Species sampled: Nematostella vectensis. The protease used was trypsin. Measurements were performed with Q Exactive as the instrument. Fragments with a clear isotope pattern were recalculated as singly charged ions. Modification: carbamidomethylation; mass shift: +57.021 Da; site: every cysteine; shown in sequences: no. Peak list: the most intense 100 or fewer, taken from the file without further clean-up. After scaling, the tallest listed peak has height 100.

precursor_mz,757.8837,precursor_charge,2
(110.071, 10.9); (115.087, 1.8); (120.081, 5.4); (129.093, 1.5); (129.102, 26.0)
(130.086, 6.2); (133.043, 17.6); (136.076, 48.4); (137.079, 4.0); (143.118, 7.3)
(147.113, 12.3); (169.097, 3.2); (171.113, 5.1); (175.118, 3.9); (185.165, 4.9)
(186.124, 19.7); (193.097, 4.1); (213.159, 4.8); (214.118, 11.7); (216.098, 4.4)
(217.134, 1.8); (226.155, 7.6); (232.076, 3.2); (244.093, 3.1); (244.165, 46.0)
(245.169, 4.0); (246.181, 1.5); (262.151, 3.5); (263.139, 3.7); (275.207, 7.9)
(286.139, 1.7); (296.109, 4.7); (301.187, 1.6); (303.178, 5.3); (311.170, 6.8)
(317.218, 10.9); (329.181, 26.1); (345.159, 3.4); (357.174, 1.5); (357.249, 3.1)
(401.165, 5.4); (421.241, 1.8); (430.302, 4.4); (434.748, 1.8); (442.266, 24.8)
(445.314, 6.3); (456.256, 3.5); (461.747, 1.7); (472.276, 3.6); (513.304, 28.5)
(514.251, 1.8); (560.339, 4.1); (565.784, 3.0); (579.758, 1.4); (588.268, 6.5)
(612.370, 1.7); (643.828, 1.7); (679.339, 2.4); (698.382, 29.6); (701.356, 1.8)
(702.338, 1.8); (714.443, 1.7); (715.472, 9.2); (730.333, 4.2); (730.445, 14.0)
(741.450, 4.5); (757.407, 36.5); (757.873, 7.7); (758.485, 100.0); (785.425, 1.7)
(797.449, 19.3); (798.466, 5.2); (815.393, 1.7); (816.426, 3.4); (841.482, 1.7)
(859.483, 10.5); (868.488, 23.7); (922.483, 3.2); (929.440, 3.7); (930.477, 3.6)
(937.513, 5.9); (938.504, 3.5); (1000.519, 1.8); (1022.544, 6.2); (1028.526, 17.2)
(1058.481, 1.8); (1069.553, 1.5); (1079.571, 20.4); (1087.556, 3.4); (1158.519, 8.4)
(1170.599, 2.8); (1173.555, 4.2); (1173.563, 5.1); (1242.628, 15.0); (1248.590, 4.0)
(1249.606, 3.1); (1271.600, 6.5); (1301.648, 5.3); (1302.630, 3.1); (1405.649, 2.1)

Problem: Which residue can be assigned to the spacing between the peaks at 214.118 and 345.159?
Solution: The match is methionine (M): gap 131.041, residue mass 131.040.

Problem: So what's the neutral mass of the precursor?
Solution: From (m/z − 1.00728) × 2 we get 1513.753 Da.

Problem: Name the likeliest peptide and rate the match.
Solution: NVMTFHWQNIPK [0.99]

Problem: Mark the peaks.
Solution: imm H (110.071); imm F (120.081); y1-H2O (129.102); y1-NH3 (130.086); y1 (147.113); a2 (186.124); b2 (214.118); y2-H2O (226.155); y2 (244.165); y2 13C (245.169); b3 (345.159); y3 (357.249); y7(2+) (461.747); b9(2+) (579.758); a6 (702.338); b6 (730.333); y6 (785.425); y7 (922.483); y8 (1069.553); b9 (1158.519); y9 (1170.599); b10 (1271.600); y10 (1301.648)

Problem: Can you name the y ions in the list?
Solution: y1, y2, y3, y6, y7, y8, y9 and y10.

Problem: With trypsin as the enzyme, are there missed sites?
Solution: There are none.

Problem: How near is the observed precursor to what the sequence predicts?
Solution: Theoretical m/z 757.8823; mass error +1.9 ppm.

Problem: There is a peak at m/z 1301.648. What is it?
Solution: m/z 1301.648 represents y10, namely the last 10 residues (MTFHWQNIPK), charge 1+.